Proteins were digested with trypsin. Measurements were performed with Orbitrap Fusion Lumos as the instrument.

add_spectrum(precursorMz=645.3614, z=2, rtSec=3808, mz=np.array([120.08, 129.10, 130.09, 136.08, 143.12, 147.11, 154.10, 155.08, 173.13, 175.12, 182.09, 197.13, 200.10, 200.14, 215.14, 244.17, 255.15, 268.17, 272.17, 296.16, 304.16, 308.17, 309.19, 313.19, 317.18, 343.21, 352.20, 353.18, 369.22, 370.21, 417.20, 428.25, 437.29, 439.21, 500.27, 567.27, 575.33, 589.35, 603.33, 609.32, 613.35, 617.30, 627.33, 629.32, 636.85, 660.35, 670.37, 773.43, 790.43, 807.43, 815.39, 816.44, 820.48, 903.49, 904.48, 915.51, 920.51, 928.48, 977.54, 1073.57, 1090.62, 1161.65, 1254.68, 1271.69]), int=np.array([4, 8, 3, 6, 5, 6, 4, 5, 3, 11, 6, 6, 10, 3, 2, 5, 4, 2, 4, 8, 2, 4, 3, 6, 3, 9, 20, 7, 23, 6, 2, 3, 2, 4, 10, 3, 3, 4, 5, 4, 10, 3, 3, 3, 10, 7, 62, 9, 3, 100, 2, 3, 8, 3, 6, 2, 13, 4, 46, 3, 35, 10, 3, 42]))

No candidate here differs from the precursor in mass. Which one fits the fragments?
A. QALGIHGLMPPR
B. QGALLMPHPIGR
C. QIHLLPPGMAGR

A
Match counts for b and y ions: 14 for A, 5 for B and 2 for C.

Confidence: 0.99
Matched peaks:
| m/z | ion |
|---|---|
| 807.43 | y7 |
| 670.37 | y6 |
| 977.54 | y9 |
| 1090.62 | y10 |
| 369.22 | y3 |
| 352.20 | b4-H2O |
| 920.51 | y8 |
| 175.12 | y1 |
| 1161.65 | y11 |
| 613.35 | y5 |
| 200.10 | b2 |
| 636.85 | prec-NH3++ |
| 500.27 | y4 |
| 773.43 | b8-NH3 |
| 296.16 | b3-NH3 |
| 353.18 | b4-NH3 |
| 660.35 | b7-NH3 |
| 370.21 | b4 |
| 182.09 | b2-H2O |
| 904.48 | b9-NH3 |
| 313.19 | b3 |
| 603.33 | b6-NH3 |
| 272.17 | y2 |
| 308.17 | int GIH |
| 439.21 | int HGLM |
| 255.15 | y2-NH3 |
| 903.49 | b9-H2O |